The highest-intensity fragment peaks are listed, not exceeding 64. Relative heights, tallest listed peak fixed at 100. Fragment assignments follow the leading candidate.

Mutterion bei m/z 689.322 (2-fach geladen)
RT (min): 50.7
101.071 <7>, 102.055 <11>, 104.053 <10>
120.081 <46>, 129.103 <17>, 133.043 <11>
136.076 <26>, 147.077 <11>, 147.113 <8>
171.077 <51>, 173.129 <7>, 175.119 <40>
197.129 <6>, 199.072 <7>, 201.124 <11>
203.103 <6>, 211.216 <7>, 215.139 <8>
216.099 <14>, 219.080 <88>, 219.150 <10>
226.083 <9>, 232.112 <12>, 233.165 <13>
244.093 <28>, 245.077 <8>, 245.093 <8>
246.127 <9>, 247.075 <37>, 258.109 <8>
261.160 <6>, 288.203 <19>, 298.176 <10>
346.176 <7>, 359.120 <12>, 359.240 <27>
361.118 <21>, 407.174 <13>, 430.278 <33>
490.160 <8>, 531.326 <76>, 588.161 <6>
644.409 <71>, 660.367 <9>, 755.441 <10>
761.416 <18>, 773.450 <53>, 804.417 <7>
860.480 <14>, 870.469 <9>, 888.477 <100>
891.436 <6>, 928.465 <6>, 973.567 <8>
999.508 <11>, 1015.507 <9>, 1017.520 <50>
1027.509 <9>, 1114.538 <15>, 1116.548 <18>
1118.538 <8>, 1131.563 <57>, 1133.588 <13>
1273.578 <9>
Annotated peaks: y1 (175.119) | y2 (288.203) | y3 (359.240) | y4 (430.278) | y5 (531.326) | y6 (644.409) | y7 (773.450) | y8 (888.477) | y9 (1017.520) | y10 (1131.563) | b2 (247.075) | b3 (361.118) | b4 (490.160) | y7-H2O (755.441) | y8-H2O (870.469) | y9-H2O (999.508) | y10-NH3 (1114.538) | b5-NH3 (588.161) | a2 (219.080) | internal LT-H2O (197.129) | internal LT (215.139) | internal NE-CO (216.099) | internal NE-H2O (226.083) | internal NE (244.093) | internal ED (245.077) | internal NED (359.120) | Imm-E (102.055) | Imm-M (104.053)
Assignment: DMNEDELTAAIR (high, 99%)
Formula: C55H92N16O23S | Source protein: RNA-binding protein RO60 (LOC116296927, A0A6P8HZQ9) | Position in protein: 253-264 | Order not shown by the fragments: D1-M2

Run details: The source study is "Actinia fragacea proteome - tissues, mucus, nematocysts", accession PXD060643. Organism: Actinia fragacea. Digest: trypsin. The instrument was Q Exactive HF, and the fragmentation method was HCD.